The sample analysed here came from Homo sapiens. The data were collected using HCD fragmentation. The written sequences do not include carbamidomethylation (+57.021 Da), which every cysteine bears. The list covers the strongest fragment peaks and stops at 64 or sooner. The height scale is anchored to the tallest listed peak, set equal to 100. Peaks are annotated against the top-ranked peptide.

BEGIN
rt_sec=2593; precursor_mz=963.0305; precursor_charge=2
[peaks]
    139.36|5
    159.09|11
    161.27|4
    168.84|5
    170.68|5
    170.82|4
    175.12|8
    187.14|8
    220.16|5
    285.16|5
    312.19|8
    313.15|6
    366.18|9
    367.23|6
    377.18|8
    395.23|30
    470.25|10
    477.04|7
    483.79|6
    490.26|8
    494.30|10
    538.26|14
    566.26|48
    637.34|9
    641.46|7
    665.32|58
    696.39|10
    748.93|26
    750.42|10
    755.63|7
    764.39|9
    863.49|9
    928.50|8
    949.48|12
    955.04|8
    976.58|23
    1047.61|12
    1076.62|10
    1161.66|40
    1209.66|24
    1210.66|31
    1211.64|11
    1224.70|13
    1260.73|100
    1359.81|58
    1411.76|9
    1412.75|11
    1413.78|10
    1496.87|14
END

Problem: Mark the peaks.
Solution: 175.12 y1 +R, 377.18 y3 +SD, 490.26 y4 +L, 750.42 y6 +FL, 863.49 y7 +L, 976.58 y8 +I, 1047.61 y9 +A, 1161.66 y10 +N, 1260.73 y11 +V, 1359.81 y12 +V, 1496.87 y13 +H, 748.93 y13++, 566.26 b5, 665.32 b6 +V, 764.39 b7 +V, 949.48 b9 +NA, 538.26 a5, 285.16 internal VNA, 366.18 internal VEH

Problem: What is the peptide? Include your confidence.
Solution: AEVEHVVNAILFLLSDR
Confidence in the match: 99%

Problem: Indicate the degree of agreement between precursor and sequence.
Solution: The expected m/z is 963.0282, making the error +2.4 ppm.

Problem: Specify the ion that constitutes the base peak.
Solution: Ion y11 is the peak at m/z 1260.73: the last 11 residues (VNAILFLLSDR), charge 1+.

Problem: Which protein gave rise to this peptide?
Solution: L-xylulose reductase (DCXR, Q7Z4W1), residues 210 to 226.